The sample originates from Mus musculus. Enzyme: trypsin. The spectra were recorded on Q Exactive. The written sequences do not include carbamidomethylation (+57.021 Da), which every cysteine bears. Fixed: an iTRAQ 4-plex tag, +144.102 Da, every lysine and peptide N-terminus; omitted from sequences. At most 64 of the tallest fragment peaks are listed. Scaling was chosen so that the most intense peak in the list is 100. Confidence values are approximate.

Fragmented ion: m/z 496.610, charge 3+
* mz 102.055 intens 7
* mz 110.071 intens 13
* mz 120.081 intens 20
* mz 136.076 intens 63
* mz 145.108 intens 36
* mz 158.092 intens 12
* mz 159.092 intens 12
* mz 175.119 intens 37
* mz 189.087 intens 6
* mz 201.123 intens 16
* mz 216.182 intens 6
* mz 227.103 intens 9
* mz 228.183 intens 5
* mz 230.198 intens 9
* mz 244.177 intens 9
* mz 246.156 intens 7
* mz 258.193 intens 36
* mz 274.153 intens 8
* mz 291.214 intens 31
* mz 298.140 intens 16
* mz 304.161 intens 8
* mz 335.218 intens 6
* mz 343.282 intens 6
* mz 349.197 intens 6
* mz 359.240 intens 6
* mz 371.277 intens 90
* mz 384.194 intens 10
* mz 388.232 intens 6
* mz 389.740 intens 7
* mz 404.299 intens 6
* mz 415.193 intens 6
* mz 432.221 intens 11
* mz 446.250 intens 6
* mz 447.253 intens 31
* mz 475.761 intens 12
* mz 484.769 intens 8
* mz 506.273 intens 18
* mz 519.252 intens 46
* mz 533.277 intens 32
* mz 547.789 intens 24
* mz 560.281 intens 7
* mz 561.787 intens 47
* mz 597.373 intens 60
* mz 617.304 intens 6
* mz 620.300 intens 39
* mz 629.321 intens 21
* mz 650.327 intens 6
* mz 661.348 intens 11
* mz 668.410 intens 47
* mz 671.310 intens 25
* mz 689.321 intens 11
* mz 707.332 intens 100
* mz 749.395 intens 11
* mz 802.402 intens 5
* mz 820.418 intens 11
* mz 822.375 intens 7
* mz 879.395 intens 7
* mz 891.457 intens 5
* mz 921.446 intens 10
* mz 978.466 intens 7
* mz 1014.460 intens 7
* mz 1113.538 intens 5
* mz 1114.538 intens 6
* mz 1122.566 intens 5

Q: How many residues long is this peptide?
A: 12 residues long.

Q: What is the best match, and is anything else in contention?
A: LIPEALSTSQER
Reliability: 0.99

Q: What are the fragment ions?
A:
175.119 → y1
304.161 → y2
432.221 → y3
519.252 → y4
620.300 → y5
707.332 → y6
820.418 → y7
891.457 → y8
258.193 → b1
371.277 → b2
597.373 → b4
668.410 → b5
158.092 → y1-NH3
415.193 → y3-NH3
689.321 → y6-H2O
802.402 → y7-H2O
230.198 → a1
343.282 → a2
189.087 → int ST
201.123 → int LS
227.103 → int PE
298.140 → int PEA
102.055 → immonium E
145.108 → whole tag

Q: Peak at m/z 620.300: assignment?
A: m/z 620.300 is due to y5, that is, the last 5 residues (TSQER), charge 1+.